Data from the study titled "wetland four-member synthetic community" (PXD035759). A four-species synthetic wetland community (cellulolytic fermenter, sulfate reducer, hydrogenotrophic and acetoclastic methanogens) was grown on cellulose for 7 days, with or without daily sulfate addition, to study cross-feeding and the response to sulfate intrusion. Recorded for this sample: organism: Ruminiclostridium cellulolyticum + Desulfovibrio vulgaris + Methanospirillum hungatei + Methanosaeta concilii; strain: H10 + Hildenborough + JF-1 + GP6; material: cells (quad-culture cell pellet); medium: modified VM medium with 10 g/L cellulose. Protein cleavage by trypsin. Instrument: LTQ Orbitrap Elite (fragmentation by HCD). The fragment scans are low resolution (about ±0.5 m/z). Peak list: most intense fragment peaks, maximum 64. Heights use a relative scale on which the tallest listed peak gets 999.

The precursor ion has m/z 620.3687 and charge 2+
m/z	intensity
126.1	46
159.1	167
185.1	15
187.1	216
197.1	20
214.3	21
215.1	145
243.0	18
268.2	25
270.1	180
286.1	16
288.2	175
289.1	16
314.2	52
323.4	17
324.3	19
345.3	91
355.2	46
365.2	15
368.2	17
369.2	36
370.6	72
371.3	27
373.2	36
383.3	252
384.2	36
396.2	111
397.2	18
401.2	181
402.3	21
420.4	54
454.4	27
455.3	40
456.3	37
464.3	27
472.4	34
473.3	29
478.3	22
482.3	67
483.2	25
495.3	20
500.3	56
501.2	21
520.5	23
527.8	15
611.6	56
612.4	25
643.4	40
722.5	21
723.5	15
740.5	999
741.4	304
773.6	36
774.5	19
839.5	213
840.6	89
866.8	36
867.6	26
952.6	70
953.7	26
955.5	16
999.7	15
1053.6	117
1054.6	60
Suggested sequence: SVTIVPGIQPTK (prob. 0.99)
Mods: none
Molecular formula: C56H98N14O17
Theoretical neutral mass: 1238.7234 Da
Share of listed intensity explained: 76%
Backbone bonds with an ion: 7 of 11
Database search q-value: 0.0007
Taxon: Ruminiclostridium cellulolyticum
Precursor neutral mass: 1238.723 Da
Order taken from the database: S1-V2, G7-I8, P10-K12
Fragment assignments: 159.1 [a2] | 187.1 [b2] | 270.1 [b3-H2O] | 288.2 [b3] | 345.3 [y3] | 373.2 [a4] | 383.3 [b4-H2O] | 384.2 [b4-H2O 13C] | 401.2 [b4] | 402.3 [b4 13C] | 420.4 [y8²⁺] | 455.3 [y4-H2O] | 472.4 [a5] | 473.3 [y4] | 482.3 [b5-H2O] | 483.2 [b5-H2O 13C] | 500.3 [b5] | 501.2 [b5 13C] | 643.4 [y6] | 722.5 [y7-H2O] | 740.5 [y7] | 741.4 [y7 13C] | 839.5 [y8] | 840.6 [y8 13C] | 952.6 [y9] | 953.7 [y9 13C] | 1053.6 [y10] | 1054.6 [y10 13C]